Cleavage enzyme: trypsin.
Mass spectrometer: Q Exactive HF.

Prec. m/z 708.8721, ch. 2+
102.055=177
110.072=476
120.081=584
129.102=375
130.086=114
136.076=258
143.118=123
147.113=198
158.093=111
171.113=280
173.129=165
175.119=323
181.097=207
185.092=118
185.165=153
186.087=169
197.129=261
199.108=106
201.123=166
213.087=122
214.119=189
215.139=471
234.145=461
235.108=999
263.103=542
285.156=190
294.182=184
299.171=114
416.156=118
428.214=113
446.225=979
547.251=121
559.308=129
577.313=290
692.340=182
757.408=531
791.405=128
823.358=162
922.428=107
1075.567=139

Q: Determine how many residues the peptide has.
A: 13 residues in total.

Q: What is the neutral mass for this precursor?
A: 1415.730 Da, which is the difference m/z − 1.00728 multiplied by 2.

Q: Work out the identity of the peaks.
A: 147.113 y1 +K, 234.145 y2 +S, 446.225 y4 +PD, 559.308 y5 +L, 757.408 y7 +PT, 263.103 b2 +DF, 547.251 b5 +VNA, 129.102 y1-H2O, 130.086 y1-NH3, 428.214 y4-H2O, 235.108 a2, 158.093 NA-CO internal, 171.113 PT-CO internal, 181.097 PT-H2O internal, 185.092 PD-CO internal, 186.087 NA internal, 197.129 TL-H2O internal, 199.108 PT internal, 213.087 PD internal, 214.119 VN internal, 215.139 TL internal, 285.156 VNA internal, 299.171 NAL internal, 120.081 Imm-F

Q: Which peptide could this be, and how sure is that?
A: DFVNALPTLPDSK
How sure: secure, 99%
Alternative assignments: none found

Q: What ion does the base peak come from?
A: Ion: a2. m/z: 235.108. Corresponds to the first 2 residues (DF), charge 1+, minus CO.

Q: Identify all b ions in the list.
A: b2 and b5.